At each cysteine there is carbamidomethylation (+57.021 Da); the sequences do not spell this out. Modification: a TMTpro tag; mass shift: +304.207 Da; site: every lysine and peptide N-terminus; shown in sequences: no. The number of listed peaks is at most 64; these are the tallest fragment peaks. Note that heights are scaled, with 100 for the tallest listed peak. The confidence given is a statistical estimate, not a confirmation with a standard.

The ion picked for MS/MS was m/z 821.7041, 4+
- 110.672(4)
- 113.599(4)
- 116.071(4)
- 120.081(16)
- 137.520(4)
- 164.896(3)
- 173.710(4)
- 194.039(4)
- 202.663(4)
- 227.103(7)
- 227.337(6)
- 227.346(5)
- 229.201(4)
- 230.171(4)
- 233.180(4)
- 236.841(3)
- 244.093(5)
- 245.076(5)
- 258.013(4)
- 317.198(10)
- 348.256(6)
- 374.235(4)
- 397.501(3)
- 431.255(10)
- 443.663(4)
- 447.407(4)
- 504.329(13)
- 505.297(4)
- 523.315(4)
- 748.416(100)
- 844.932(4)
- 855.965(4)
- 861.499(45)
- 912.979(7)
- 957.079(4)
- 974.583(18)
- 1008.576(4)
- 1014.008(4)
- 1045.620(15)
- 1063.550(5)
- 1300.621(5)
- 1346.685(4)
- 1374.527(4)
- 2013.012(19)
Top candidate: SLQDIIAILGMDELSEEDKLTVSR (strong)
Modified residues: only the fixed ones
Explained peaks: 504.329 (y6++), 912.979 (y13++), 2013.012 (y15), 1063.550 (y16++), 748.416 (b4), 861.499 (b5), 974.583 (b6), 1045.620 (b7), 244.093 (int(QD)), 245.076 (int(DE))

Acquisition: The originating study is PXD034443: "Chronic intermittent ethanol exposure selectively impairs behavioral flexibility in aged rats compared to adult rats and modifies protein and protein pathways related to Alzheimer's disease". This sample is of Rattus norvegicus origin. The sample: material: hippocampus; time: aged (70 weeks old at start); tmt mix: ethanol gavage and water gavage rats; fraction: 10. Protease for the digest: trypsin. Data acquired on Q Exactive HF.